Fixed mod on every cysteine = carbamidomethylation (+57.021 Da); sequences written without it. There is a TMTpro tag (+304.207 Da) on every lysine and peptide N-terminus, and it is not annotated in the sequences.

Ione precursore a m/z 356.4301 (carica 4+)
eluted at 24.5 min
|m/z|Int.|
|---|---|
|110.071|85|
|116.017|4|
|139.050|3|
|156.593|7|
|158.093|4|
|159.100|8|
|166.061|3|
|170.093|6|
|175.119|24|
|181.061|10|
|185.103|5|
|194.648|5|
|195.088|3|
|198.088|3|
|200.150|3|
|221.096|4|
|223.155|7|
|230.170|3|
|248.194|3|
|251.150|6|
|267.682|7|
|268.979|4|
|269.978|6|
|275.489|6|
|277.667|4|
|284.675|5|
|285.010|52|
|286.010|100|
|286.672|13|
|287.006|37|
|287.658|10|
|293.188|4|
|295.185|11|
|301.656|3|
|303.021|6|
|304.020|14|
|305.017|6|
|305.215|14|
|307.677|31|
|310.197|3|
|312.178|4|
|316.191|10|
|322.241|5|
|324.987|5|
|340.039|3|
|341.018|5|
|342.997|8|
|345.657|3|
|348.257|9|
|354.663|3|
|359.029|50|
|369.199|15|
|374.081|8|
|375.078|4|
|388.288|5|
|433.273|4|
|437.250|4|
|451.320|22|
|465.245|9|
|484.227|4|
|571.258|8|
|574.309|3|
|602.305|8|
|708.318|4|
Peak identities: 110.071 is imm(H), 156.593 is y2^2, 158.093 is y1-NH3, 175.119 is y1, 185.103 is y3^2, 301.656 is b2^2, 305.215 is intact tag, 312.178 is y2, 345.657 is y6-H2O^2, 354.663 is y6^2, 369.199 is y3, 437.250 is a1, 465.245 is b1, 484.227 is y4, 571.258 is y5, 574.309 is a2, 602.305 is b2, 708.318 is y6
Matches:
* CHIHSDGHR (0.99)
Protein match: Obscurin-like protein 1 (OBSL1, O75147)
Position in protein: 1585-1593
Protein's organism: Homo sapiens

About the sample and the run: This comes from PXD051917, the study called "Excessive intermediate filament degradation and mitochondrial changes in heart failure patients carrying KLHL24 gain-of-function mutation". Source species: Homo sapiens. Peptides were produced with trypsin as the protease. Measured on Orbitrap Exploris 480 (HCD).